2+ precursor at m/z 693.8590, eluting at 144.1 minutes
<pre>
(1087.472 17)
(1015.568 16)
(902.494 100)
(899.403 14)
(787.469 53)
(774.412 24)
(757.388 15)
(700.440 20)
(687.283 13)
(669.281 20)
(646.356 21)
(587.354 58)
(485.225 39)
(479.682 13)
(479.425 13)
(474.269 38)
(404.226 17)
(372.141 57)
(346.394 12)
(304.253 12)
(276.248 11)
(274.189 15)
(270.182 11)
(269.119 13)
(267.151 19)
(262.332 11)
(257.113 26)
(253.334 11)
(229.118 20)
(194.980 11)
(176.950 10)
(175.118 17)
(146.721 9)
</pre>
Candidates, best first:
  [Formyl]-DLDLDSIIAEVR: 90%
Chemical formula: C59H99N15O23
Calculated monoisotopic mass: 1385.7038 Da
Mass error: -0.3 ppm
Share of listed intensity explained: 65%
Bonds covered: 9 of 11
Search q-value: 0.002
Order taken from the database: D1-L2, A9-E10
Peak labels: 175.118: y1; 274.189: y2; 474.269: y4; 587.354: y5; 700.440: y6; 787.469: y7; 902.494: y8; 1015.568: y9; 257.113: b2; 372.141: b3; 485.225: b4; 687.283: b6; 669.281: b6-H2O; 229.118: a2

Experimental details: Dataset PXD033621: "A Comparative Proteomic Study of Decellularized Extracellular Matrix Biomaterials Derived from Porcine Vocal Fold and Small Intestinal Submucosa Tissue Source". The biological source of the sample is Sus scrofa. Proteins were subjected to digestion with trypsin. Spectrometer: Orbitrap Fusion.